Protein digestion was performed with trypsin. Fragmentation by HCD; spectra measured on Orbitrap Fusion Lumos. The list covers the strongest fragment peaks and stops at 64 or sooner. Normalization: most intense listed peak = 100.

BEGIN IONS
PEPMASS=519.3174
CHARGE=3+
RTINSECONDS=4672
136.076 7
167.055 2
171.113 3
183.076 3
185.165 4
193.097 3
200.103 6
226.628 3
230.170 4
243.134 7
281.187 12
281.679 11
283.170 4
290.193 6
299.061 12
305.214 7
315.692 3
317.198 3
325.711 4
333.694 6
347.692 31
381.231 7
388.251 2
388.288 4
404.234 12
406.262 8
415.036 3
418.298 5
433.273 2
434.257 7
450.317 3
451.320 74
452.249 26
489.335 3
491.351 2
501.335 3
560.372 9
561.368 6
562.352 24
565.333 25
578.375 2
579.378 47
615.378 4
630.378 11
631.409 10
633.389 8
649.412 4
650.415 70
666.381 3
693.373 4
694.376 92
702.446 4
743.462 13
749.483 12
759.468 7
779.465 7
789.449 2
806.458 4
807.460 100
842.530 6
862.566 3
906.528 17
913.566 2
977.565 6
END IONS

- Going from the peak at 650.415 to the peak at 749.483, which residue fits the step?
  A residue mass of 99.068, that of valine (V), matches the observed gap of 99.068.

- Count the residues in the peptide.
  Its length is 8 residues.

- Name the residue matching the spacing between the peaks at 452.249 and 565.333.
  Here the gap is 113.084, a match for leucine or isoleucine (L/I) with its residue mass of 113.084.

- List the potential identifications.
  (tmtpro)-M(ox)LELVAQK(tmtpro)
ID confidence: 99%
Runners-up: -

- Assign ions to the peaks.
  int. VA = 171.11, int. AQ = 200.10, int. LE = 243.13, y2-NH3++ = 281.68, y2++ = 290.19, intact tag = 305.21, y3-NH3++ = 317.20, y3++ = 325.71, y1 = 451.32, b1 = 452.25, b2-CH4SO = 501.34, y2-H2O = 561.37, y2-NH3 = 562.35, b2 = 565.33, y2 = 579.38, b3-CH4SO = 630.38, y3-NH3 = 633.39, y3 = 650.42, a3 = 666.38, b3 = 694.38, b4-CH4SO = 743.46, y4 = 749.48, a4 = 779.47, b4-H2O = 789.45, b4 = 807.46, b5-CH4SO = 842.53, y5 = 862.57, b5 = 906.53, b6-CH4SO = 913.57, b6 = 977.57

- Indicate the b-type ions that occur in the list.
  b1, b2, b3, b4, b5 and b6.

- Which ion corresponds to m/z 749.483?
  The peak at m/z 749.483 is y4: the last 4 residues (VAQK), charge 1+.

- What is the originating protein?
  UBX domain-containing protein 1 (UBXN1, Q04323), residues 98 to 105.